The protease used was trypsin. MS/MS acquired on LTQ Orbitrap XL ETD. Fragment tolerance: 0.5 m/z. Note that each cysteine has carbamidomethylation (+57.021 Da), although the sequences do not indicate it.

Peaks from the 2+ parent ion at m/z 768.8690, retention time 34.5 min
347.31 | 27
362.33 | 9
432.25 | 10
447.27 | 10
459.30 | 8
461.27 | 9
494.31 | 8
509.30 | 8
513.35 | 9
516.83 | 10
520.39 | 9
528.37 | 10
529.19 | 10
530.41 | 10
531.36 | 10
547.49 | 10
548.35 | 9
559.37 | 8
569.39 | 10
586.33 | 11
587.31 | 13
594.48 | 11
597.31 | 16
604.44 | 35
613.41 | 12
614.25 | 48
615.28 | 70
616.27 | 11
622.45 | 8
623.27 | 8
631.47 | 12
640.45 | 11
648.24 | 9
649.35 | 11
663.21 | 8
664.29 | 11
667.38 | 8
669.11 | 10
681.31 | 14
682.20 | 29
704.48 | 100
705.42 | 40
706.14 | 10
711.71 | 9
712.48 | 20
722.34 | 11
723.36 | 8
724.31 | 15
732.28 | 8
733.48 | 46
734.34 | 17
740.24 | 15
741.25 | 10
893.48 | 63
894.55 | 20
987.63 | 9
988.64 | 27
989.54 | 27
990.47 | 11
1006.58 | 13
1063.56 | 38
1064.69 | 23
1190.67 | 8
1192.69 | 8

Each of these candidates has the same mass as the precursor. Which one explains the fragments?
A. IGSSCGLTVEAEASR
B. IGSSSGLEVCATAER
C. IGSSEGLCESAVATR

Select C (IGSSEGLCESAVATR). Matching the b and y ions to the spectrum gives 4 for A, 6 for B and 13 for C.

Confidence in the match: 99%
Peaks accounted for:
ion	m/z
y3	347.31
y8++	447.27
b6-H2O	513.35
b6	531.36
y6	604.44
y12++	640.45
y14++	712.48
y7	733.48
y7 iso1	734.34
y8	893.48
y8 iso1	894.55
y9-NH3	989.54
y9-NH3 iso1	990.47
y9	1006.58
y10	1063.56
y10 iso1	1064.69
b12	1190.67
y11	1192.69